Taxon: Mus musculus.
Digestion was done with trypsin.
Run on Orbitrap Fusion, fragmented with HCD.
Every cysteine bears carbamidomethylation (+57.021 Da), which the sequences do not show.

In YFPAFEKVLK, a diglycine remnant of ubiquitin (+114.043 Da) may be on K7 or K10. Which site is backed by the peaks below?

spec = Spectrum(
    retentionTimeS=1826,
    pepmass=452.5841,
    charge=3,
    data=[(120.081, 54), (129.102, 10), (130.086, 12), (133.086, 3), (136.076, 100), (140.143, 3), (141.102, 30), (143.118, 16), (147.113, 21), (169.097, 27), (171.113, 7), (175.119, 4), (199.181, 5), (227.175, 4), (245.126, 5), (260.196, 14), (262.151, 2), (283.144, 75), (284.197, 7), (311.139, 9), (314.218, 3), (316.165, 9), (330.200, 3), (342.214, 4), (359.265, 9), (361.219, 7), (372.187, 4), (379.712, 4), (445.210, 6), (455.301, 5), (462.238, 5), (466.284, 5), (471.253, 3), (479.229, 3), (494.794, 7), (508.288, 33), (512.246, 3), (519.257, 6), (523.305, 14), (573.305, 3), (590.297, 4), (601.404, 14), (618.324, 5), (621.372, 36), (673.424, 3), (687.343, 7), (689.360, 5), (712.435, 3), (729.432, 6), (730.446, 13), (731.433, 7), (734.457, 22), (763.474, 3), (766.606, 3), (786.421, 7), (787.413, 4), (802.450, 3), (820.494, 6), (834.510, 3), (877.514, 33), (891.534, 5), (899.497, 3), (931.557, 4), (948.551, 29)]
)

The residue carrying it is K7: YFPAFEK(+114.04)VLK. Looking at y1 at 147.113, y2 at 260.196 and y3 at 359.265, the match is with K7, not with K10.

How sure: very strong, 99%
Labelled peaks: 147.113 (y1 +K), 260.196 (y2 +L), 359.265 (y3 +V), 601.404 (y4 +K(+114.04)), 730.446 (y5 +E), 877.514 (y6 +F), 948.551 (y7 +A), 523.305 (y8^2 +P), 311.139 (b2 +YF), 479.229 (b4 +PA), 129.102 (y1-H2O), 130.086 (y1-NH3), 712.435 (y5-H2O), 283.144 (a2), 141.102 (PA-CO internal), 169.097 (PA internal), 314.218 (K(+114.04)V-CO internal), 316.165 (FPA internal), 342.214 (K(+114.04)V internal), 372.187 (EK(+114.04) internal), 445.210 (PAFE internal), 455.301 (K(+114.04)VL internal), 471.253 (EK(+114.04)V internal), 519.257 (FEK(+114.04) internal), 590.297 (AFEK(+114.04) internal), 618.324 (FEK(+114.04)V internal), 687.343 (PAFEK(+114.04) internal), 120.081 (imm F), 136.076 (imm Y)